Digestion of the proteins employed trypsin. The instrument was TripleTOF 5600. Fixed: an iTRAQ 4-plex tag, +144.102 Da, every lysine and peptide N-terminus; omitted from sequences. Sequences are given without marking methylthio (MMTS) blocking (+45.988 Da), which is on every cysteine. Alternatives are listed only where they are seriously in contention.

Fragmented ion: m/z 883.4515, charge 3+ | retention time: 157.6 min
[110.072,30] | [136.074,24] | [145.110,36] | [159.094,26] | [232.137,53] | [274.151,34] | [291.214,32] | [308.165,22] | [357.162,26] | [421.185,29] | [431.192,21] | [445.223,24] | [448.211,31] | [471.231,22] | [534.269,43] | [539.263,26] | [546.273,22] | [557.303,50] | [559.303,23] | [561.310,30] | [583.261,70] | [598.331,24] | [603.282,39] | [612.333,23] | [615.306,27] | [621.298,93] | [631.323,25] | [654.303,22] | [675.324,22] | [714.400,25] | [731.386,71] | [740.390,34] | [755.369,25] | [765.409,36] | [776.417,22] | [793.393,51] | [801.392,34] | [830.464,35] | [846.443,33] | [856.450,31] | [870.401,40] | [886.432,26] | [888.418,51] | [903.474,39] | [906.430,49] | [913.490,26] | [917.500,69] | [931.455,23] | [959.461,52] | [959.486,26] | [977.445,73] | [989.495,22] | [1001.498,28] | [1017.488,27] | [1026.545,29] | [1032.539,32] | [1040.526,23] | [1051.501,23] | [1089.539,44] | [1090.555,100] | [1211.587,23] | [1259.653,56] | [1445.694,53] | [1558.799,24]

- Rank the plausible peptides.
  EM(ox)LSPTSAIIGEGLGDSVGLITDGR
Match probability: 99%

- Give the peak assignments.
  {"232.137": "y(2)", "448.211": "y(4)", "830.464": "y(8)", "917.500": "y(9)", "1032.539": "y(10)", "1089.539": "y(11)", "1259.653": "y(13)", "1558.799": "y(16)", "274.151": "b(1)", "421.185": "b(2)", "534.269": "b(3)", "621.298": "b(4)", "906.430": "b(7)", "1090.555": "b(9)", "431.192": "y(4)-NH3", "557.303": "b(4)-CH4SO", "603.282": "b(4)-H2O", "801.392": "b(6)-H2O", "888.418": "b(7)-H2O", "959.461": "b(8)-H2O"}

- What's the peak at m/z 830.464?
  Identity of m/z 830.464: y(8) - the last 8 residues (VGLITDGR), charge 1+.

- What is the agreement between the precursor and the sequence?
  Theoretical m/z 883.4572; mass error -6.4 ppm.

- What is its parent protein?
  Dihydroxy-acid dehydratase (ilvD-1, B7JB12), residues 447 to 471.

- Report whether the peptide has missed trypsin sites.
  No, none.